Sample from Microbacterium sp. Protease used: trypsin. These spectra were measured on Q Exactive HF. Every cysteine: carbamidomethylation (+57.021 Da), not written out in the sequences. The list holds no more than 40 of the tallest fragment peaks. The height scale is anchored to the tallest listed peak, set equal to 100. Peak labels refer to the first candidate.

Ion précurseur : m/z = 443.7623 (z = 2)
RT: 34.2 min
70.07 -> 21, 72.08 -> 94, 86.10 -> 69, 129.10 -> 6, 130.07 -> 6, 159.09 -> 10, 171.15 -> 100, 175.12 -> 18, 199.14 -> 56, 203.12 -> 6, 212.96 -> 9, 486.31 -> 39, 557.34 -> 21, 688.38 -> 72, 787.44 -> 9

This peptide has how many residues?
The peptide is 8 residues long.

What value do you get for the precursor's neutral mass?
885.510 Da, calculated as (m/z − 1.00728) × 2.

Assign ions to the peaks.
ion	m/z
y1 +R	175.12
y4 +PLT	486.31
y5 +A	557.34
y6 +M	688.38
y7 +V	787.44
b2 +VV	199.14
a2	171.15
imm P	70.07
imm V	72.08
imm L/I	86.10

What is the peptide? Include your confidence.
  VVMAPLTR (0.99)